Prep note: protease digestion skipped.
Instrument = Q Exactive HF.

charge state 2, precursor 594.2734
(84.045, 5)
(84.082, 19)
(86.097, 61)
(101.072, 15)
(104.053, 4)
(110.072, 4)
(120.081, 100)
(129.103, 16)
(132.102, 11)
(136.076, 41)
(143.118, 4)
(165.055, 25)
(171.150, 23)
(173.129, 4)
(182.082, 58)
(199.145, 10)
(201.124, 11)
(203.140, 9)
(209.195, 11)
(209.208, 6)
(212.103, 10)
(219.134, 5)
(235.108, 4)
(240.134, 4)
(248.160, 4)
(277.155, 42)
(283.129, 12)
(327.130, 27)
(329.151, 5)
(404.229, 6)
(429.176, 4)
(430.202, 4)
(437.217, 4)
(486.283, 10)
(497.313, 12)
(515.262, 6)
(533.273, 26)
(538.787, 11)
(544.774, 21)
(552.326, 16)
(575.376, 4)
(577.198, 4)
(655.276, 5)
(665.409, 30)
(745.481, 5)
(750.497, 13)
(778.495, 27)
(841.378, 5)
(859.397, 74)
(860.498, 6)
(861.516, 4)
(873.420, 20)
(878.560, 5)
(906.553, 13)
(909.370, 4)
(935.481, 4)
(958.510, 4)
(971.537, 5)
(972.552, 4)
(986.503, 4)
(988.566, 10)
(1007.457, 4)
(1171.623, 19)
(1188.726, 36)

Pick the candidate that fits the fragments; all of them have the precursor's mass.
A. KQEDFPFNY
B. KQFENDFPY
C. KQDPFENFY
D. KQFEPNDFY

Select D (KQFEPNDFY). Matched b and y ions stand at 1 for A, 4 for B, 4 for C and 7 for D.

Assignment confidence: firm, 99%
Peak identities:
84.045	imm E-H2O
84.082	imm K-NH3
101.072	imm Q
120.081	imm F
136.076	imm Y
182.082	y1
240.134	b2-NH3
327.130	int(PND)
329.151	y2
404.229	b3
430.202	b7(2+)
515.262	b4-H2O
533.273	b4
655.276	y5
841.378	b7-H2O
859.397	b7